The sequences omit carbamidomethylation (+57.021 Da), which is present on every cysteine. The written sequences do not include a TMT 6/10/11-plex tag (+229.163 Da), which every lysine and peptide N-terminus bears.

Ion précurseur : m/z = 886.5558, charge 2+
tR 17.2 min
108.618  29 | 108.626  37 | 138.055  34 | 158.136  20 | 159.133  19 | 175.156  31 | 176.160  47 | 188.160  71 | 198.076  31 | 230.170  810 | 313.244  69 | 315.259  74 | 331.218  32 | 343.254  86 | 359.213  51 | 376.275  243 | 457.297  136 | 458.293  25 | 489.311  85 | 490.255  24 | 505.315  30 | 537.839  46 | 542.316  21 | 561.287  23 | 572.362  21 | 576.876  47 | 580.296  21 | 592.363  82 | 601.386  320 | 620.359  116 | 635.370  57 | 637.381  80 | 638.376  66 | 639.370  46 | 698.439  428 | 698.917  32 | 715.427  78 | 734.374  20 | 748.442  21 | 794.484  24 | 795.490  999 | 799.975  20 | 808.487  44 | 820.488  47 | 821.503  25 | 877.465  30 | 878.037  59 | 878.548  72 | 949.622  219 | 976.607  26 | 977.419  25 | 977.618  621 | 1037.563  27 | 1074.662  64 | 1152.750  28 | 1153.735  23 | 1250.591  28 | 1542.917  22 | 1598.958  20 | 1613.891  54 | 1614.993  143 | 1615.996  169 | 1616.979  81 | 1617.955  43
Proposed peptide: LNYKPPPQK, probability 99%
Mods: only the fixed ones | Molecular formula: C75[13C]12H141N16[15N]3O19 | Calculated monoisotopic mass: 1771.0965 Da | Cleavages seen: 7 of 8 | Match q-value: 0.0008 | Source protein: Rho GDP dissociation inhibitor beta (ARHGDIB, F1NLT8) | Protein positions: 21-29 | Residues whose order the peaks leave open: P7-Q8
Fragment ions: y5 at 795.490; whole tag at 230.170; b4 at 977.618; y4 at 698.439; y3 at 601.386; y1 at 376.275; a4 at 949.622; b2 at 457.297; b3 at 620.359; b1 at 343.254; b4 2+ at 489.311; a3 at 592.363; y8 2+ at 715.427; a1 at 315.259; b5 at 1074.662; parent-NH3 2+ at 878.037; internal-NYK at 635.370; y6 2+ at 576.876; b5 2+ at 537.839; b8 2+ at 698.917; y6 at 1152.750

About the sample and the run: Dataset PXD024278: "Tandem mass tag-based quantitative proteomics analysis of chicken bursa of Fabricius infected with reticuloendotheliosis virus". Species sampled: Gallus gallus. Experimental condition: strain: specific-pathogen-free chicken; material: bursa of Fabricius; fraction: 8. Cleavage enzyme: trypsin. For these measurements the instrument was Q Exactive Plus and fragmentation was done by HCD.